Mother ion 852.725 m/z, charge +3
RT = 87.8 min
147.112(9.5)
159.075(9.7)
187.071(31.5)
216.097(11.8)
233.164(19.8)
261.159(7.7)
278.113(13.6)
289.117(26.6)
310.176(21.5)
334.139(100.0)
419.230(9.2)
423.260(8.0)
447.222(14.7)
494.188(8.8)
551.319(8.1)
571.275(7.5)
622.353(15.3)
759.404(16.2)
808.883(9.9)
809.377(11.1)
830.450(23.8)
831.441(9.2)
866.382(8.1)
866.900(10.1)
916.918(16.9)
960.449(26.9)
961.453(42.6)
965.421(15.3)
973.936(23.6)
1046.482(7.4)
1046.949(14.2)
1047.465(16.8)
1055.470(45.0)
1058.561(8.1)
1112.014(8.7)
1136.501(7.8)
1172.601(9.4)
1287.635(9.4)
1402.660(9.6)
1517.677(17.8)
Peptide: DAFIYNTDVDDDNDIAHAQIYK, 0.99
Matched intensity: 77% | Bond coverage: 19 of 21 | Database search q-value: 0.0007 | Observed mass: 2555.153 Da
Interpreted peaks:
  334.14 b3
  1055.47 y18^2+
  187.07 b2
  830.45 y7
  973.94 y17^2+
  310.18 y2
  233.16 FI-CO internal
  1517.68 y13
  916.92 y16^2+
  759.40 y6
  622.35 y5
  965.42 y17-NH3^2+
  447.22 b4
  1046.95 y18-NH3^2+
  278.11 YN internal
  216.10 NT internal
  808.88 y14^2+
  159.08 a2
  1402.66 y12
  147.11 y1
  1172.60 y10
  1287.64 y11
  419.23 a4
  494.19 YNTD internal
  1112.01 y19^2+
  551.32 y4
  1058.56 y9
  866.38 y15^2+
  423.26 y3
  1136.50 b10-H2O
  261.16 FI internal

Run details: Sample origin: Arabidopsis thaliana. Purified TPLATE complex crosslinked with DSSO in solution, reduced, alkylated, Trypsin/LysC digested; nanoLC on 50 cm μPAC C18 column, Orbitrap Fusion Lumos data-dependent acquisition with stepped HCD. The proteins had been digested by trypsin.